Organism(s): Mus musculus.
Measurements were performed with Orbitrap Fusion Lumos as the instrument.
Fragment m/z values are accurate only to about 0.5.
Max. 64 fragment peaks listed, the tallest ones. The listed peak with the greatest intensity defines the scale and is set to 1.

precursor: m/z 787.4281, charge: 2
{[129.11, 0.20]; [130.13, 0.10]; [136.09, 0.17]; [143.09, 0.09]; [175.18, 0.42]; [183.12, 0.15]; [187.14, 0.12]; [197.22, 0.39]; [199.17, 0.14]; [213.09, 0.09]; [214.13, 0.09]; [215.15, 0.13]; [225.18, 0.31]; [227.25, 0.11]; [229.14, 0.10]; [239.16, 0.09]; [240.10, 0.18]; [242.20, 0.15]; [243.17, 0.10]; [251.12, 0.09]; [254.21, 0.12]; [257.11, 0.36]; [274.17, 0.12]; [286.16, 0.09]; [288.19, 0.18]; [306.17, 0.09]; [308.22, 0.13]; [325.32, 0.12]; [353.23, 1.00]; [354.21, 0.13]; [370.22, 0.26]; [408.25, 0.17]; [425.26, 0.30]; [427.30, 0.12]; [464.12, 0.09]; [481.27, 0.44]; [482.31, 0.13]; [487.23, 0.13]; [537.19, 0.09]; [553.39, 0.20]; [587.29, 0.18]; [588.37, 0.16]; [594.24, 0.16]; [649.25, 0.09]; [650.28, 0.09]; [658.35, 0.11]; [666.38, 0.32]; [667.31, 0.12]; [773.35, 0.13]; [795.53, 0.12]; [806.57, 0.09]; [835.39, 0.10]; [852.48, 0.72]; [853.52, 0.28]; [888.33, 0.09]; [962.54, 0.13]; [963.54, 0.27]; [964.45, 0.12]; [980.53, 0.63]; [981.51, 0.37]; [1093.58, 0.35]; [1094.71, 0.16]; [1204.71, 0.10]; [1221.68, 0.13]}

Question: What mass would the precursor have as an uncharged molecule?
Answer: In daltons, 1572.842, from (m/z − 1.00728) × 2.

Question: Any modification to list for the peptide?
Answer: Yes, namely ammonia loss on the N-terminus.

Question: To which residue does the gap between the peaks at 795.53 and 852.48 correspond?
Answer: They sit 56.95 apart, and that matches glycine (G) (residue mass 57.02).

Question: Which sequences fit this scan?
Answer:
#1 (-nh3)-QIQQLQGELQHLR - confident, 99%

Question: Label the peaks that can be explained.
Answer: y1 (175.18); y2 (288.19); y3 (425.26); y4 (553.39); y5 (666.38); y6 (795.53); y7 (852.48); y8 (980.53); y9 (1093.58); y10 (1221.68); b2 (225.18); b3 (353.23); b4 (481.27); b5 (594.24); y3-NH3 (408.25); y8-H2O (962.54); y8-NH3 (963.54); b4-NH3 (464.12); a2 (197.22); b3 M+1 (354.21); b4 M+1 (482.31); y5 M+1 (667.31); y7 M+1 (853.52); y8-NH3 M+1 (964.45); y8 M+1 (981.51); y9 M+1 (1094.71)

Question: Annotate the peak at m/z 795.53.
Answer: The peak at m/z 795.53 is the ion y6, which here means the last 6 residues (ELQHLR), charge 1+.